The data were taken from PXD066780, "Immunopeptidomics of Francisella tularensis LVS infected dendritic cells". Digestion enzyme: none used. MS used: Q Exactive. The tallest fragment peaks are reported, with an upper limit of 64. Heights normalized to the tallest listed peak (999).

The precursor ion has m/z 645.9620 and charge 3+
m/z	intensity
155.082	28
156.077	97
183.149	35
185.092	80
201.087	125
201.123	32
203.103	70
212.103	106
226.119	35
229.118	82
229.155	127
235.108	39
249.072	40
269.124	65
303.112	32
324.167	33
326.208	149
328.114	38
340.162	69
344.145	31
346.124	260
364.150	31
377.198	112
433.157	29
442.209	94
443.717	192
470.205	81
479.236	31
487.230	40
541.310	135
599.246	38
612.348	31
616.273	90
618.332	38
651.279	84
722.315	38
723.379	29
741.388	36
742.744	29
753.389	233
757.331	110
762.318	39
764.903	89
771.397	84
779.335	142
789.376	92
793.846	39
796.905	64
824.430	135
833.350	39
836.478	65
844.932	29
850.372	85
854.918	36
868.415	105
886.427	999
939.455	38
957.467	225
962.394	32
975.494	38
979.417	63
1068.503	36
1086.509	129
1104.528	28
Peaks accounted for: 249.072 = y2+ +DD, 346.124 = y3+ +P, 433.157 = y4+ +S, 789.376 = y7+ +SRL, 886.427 = y8+ +P, 443.717 = y8++, 957.467 = y9+ +A, 479.236 = y9++, 1086.509 = y10+ +E, 226.119 = b3+ +AGP, 340.162 = b4+ +N, 487.230 = b5+ +F, 616.273 = b6+ +E, 779.335 = b7+ +Y, 850.372 = b8+ +A, 979.417 = b9+ +E, 328.114 = y3-H2O+, 868.415 = y8-H2O+, 939.455 = y9-H2O+, 1068.503 = y10-H2O+, 470.205 = b5-NH3+, 599.246 = b6-NH3+, 833.350 = b8-NH3+, 962.394 = b9-NH3+, 155.082 = int(GP), 185.092 = int(PS), 201.087 = int(AE), 201.123 = int(LS), 212.103 = int(PN), 235.108 = int(YA), 269.124 = int(GPN), 364.150 = int(EYA), 541.310 = int(PSRLS), 651.279 = int(PNFEY), 722.315 = int(PNFEYA)
Possible sequences:
1. AGPNFEYAEAPSRLSPDD 0.99
Modifications: none
Molecular formula: C84H122N22O31
Precursor error: -0.2 ppm
Share of listed intensity explained: 65%
From protein: Lipoprotein lipase (Lpl, P11152)
Measured neutral mass: 1934.864 Da
Residues whose order the peaks leave open: A1-P3, S12-L14